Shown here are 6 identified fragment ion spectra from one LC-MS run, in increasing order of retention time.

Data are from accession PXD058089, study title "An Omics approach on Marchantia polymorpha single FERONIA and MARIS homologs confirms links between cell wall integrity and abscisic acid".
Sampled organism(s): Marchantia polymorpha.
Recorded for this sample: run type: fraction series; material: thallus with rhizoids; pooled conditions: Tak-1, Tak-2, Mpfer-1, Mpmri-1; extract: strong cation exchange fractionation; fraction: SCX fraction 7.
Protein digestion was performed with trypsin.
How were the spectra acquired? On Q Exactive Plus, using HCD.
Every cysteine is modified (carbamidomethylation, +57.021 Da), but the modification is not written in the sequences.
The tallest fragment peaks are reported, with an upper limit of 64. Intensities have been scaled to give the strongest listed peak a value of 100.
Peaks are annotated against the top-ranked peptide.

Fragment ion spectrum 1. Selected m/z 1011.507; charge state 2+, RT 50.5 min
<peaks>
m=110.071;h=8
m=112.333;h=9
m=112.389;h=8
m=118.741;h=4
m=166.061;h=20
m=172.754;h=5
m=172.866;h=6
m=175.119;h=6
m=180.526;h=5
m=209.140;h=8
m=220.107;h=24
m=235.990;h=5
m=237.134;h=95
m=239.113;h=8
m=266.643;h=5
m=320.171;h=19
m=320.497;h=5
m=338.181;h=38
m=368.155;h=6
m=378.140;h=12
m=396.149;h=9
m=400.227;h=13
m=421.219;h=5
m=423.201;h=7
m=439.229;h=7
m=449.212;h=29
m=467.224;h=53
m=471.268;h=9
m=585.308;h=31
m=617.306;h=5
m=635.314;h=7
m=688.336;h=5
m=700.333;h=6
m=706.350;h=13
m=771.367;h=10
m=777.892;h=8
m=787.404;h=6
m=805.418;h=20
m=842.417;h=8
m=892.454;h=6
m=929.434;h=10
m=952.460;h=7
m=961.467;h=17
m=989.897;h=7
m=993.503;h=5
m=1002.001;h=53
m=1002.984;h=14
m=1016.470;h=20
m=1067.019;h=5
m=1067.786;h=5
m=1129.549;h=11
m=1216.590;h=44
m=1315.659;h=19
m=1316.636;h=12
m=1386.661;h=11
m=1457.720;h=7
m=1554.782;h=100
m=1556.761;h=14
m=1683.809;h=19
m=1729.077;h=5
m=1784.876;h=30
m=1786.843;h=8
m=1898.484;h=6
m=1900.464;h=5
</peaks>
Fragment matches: 175.12: y1 | 400.23: y3 | 471.27: y4 | 585.31: y5 | 700.33: y6 | 771.37: y7 | 842.42: y8 | 929.43: y9 | 1016.47: y10 | 1129.55: y11 | 1216.59: y12 | 1315.66: y13 | 1457.72: y15 | 1554.78: y16 | 777.89: y16²⁺ | 1683.81: y17 | 1784.88: y18 | 961.47: y19²⁺ | 237.13: b2 | 338.18: b3 | 467.22: b4 | 635.31: b6 | 706.35: b7 | 805.42: b8 | 892.45: b9 | 952.46: y19-H2O²⁺ | 320.17: b3-H2O | 449.21: b4-H2O | 617.31: b6-H2O | 688.34: b7-H2O | 787.40: b8-H2O | 209.14: a2 | 439.23: a4 | 1002.00: precursor-H2O²⁺ | 239.11: HT internal | 368.16: HTE internal | 110.07: imm(H)
Rank 1: VHTEPAAVSLSSAADNAPQR via the M+1 peak
Posterior probability: 99%
Bond coverage: 18 of 19; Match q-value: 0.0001; Observed mass: 2020.999 Da (M+1 peak)

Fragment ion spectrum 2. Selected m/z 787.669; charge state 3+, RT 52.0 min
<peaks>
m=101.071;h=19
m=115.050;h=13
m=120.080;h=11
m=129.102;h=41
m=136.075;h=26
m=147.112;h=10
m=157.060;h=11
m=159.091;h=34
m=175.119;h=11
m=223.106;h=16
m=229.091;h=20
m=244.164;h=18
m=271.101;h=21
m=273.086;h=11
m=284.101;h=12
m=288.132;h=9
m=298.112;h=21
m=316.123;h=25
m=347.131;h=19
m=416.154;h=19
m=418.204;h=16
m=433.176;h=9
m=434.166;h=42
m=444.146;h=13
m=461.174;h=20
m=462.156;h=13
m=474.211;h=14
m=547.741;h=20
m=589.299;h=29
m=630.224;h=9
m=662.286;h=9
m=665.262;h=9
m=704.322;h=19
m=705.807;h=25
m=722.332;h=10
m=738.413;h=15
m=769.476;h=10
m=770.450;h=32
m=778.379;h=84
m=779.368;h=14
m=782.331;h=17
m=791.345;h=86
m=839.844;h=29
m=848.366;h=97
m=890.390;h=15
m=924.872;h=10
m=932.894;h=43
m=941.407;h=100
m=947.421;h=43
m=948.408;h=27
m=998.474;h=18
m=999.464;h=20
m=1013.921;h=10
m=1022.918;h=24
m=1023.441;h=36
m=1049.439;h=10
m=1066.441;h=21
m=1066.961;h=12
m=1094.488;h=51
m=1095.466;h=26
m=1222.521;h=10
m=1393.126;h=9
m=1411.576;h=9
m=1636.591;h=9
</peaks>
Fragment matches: 589.30: y5 | 704.32: y6 | 890.39: y8 | 947.42: y9 | 474.21: y9²⁺ | 1094.49: y10 | 547.74: y10²⁺ | 1222.52: y11 | 662.29: y12²⁺ | 705.81: y13²⁺ | 791.35: y15²⁺ | 848.37: y16²⁺ | 941.41: y17²⁺ | 1022.92: y18²⁺ | 1066.44: y19²⁺ | 115.05: b2 | 229.09: b3 | 316.12: b4 | 665.26: b6 | 782.33: y15-H2O²⁺ | 839.84: y16-NH3²⁺ | 932.89: y17-NH3²⁺ | 1013.92: y18-H2O²⁺ | 298.11: b4-H2O | 461.17: b5-H2O | 462.16: b5-NH3 | 101.07: imm(Q) | 120.08: imm(F) | 136.08: imm(Y) | 159.09: imm(W)
Rank 1: GGNSYWNGNSTQFGGEDGNKRD via the M+1 peak
Posterior probability: 99%
Bond coverage: 14 of 21; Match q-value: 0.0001; Observed mass: 2359.985 Da (M+1 peak)

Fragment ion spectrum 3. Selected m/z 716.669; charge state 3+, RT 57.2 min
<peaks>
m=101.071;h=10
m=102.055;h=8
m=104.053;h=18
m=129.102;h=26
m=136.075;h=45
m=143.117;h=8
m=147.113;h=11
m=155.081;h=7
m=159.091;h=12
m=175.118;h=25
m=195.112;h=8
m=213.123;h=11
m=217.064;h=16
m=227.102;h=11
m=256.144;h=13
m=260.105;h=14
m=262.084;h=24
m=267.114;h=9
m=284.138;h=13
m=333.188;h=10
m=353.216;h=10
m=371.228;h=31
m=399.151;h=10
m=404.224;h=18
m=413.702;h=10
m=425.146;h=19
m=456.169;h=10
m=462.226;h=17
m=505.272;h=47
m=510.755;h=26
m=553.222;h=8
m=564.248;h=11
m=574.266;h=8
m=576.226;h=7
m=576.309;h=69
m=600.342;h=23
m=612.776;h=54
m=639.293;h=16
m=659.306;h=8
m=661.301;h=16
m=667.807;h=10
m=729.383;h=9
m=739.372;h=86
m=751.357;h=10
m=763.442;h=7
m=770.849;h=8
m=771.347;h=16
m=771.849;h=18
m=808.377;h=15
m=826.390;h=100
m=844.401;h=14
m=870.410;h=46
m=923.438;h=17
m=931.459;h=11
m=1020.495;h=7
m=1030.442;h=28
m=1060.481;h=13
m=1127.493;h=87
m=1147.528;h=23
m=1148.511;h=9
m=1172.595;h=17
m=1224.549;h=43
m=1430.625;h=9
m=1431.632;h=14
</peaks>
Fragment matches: 175.12: y1 | 333.19: y3 | 404.22: y4 | 505.27: y5 | 576.31: y6 | 739.37: y7 | 870.41: y8 | 1030.44: y9 | 1127.49: y10 | 564.25: y10²⁺ | 1224.55: y11 | 612.78: y11²⁺ | 661.30: y12²⁺ | 371.23: b3 | 826.39: b8 | 413.70: b8²⁺ | 923.44: b9 | 462.23: b9²⁺ | 1020.50: b10 | 510.76: b10²⁺ | 639.29: b12²⁺ | 353.22: b3-H2O | 751.36: b7-H2O | 808.38: b8-H2O | 155.08: GP internal | 195.11: PP internal | 227.10: EP internal | 399.15: PEGD internal | 456.17: PEGDG internal | 553.22: PEGDGP internal | 102.06: imm(E) | 104.05: imm(M) | 136.08: imm(Y)
Rank 1: KLEPEGDGPPPCMYATASAR via the M+1 peak
Posterior probability: 99%
Bond coverage: 12 of 19; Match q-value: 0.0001; Observed mass: 2146.985 Da (M+1 peak)

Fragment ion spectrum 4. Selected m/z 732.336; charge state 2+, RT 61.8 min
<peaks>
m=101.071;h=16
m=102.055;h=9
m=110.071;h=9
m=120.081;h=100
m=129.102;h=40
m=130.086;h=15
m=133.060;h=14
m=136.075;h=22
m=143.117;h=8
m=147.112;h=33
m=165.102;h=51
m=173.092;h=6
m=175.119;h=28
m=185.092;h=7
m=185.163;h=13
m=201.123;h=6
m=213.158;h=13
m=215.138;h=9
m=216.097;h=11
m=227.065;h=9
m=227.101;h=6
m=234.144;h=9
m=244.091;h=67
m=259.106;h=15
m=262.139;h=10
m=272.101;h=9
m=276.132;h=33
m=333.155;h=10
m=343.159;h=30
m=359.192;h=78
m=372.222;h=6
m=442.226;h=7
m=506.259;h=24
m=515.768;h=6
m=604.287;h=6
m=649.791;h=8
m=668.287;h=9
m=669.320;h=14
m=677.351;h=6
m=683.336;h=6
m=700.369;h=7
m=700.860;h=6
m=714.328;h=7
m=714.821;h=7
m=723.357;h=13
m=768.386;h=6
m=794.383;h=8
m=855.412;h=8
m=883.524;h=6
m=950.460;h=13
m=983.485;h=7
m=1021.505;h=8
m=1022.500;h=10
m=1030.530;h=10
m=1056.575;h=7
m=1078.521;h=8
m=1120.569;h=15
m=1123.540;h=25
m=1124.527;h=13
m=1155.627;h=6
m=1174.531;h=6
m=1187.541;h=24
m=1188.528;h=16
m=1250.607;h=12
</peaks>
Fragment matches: 147.11: y1 | 262.14: y2 | 359.19: y3 | 506.26: y4 | 669.32: y5 | 768.39: y6 | 855.41: y7 | 983.49: y8 | 1187.54: y10 | 276.13: b2 | 333.16: b3 | 129.10: y1-H2O | 130.09: y1-NH3 | 1123.54: y10-CH4SO | 649.79: y11-NH3²⁺ | 259.11: b2-NH3 | 101.07: imm(Q) | 120.08: imm(F) | 136.08: imm(Y)
Rank 1: FQGM[+15.9949]QSVYFPDK via the M+1 peak
Posterior probability: 99%
Bond coverage: 10 of 11; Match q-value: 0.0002; Observed mass: 1462.657 Da (M+1 peak)

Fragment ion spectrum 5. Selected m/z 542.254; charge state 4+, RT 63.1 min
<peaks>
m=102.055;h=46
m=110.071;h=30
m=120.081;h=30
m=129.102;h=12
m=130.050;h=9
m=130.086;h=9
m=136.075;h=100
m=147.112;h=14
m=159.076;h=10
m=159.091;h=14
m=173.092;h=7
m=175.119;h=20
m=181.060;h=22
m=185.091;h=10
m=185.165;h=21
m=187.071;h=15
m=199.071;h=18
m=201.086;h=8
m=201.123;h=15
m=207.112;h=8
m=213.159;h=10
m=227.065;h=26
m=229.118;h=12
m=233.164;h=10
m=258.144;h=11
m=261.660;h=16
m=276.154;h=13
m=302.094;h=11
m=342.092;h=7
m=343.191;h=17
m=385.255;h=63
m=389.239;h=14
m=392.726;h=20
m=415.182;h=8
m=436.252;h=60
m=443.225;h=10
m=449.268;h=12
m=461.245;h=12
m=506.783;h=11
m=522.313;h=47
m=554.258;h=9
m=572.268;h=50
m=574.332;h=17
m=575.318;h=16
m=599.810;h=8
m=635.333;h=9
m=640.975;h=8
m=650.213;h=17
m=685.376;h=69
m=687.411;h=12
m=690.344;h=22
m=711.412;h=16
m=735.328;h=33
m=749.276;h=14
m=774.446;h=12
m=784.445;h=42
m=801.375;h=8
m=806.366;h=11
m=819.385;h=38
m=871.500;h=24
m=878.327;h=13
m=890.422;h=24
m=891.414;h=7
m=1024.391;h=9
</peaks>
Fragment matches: 175.12: y1 | 385.26: y3 | 522.31: y4 | 261.66: y4²⁺ | 685.38: y5 | 343.19: y5²⁺ | 784.45: y6 | 392.73: y6²⁺ | 449.27: y7²⁺ | 506.78: y8²⁺ | 599.81: y10²⁺ | 635.33: y11²⁺ | 640.98: y17³⁺ | 227.07: b2-H2O | 342.09: b3-H2O | 650.21: b6-H2O | 749.28: b7-H2O | 878.33: b8-H2O | 102.06: a1 | 159.08: AD-CO internal | 173.09: EA-CO internal | 185.17: IV-CO internal | 187.07: AD internal | 201.09: EA internal | 201.12: VE-CO internal | 213.16: IV internal | 229.12: VE internal | 415.18: VEAD internal | 110.07: imm(H) | 136.08: imm(Y)
Rank 1: EDDGNHVEADADIVYHPIR via the M+1 peak
Posterior probability: 99%
Bond coverage: 10 of 18; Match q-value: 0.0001; Observed mass: 2164.987 Da (M+1 peak)

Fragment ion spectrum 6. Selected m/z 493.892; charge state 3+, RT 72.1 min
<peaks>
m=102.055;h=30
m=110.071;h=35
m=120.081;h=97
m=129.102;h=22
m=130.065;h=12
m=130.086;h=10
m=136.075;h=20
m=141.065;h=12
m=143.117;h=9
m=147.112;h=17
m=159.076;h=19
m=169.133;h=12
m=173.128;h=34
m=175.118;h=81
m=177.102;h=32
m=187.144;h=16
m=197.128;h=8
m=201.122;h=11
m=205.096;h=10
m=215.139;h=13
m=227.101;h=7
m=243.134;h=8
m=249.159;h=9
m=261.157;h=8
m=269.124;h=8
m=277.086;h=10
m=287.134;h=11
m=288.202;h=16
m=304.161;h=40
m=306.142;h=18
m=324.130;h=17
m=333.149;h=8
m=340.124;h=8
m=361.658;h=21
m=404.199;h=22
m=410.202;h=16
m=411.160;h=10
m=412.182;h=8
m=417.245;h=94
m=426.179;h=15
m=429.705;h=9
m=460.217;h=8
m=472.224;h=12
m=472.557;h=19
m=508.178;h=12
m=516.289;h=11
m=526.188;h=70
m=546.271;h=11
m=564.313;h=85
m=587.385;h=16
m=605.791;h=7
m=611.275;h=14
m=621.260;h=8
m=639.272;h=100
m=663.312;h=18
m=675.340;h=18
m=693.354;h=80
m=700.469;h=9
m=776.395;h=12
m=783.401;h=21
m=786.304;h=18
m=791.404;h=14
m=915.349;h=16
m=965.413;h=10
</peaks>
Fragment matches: 175.12: y1 | 304.16: y2 | 417.25: y3 | 564.31: y4 | 693.35: y5 | 324.13: b3 | 411.16: b4 | 526.19: b5 | 639.27: b6 | 786.30: b7 | 915.35: b8 | 287.13: y2-NH3 | 675.34: y5-H2O | 776.40: y6-CH4SO | 412.18: y6-NH3²⁺ | 508.18: b5-H2O | 621.26: b6-H2O | 159.08: a2 | 611.28: a6 | 472.22: precursor-CH4SO³⁺ | 215.14: IE-CO internal | 243.13: IE internal | 261.16: FI internal | 277.09: M[+15.9949]E internal | 340.12: HSD internal | 102.06: imm(E) | 110.07: imm(H) | 120.08: imm(F) | 472.56: precursor-CH4SO³⁺+i
Rank 1: DAHSDLM[+15.9949]EFIER via the M+1 peak
Posterior probability: 99%
Bond coverage: 9 of 11; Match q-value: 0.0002; Observed mass: 1478.654 Da (M+1 peak)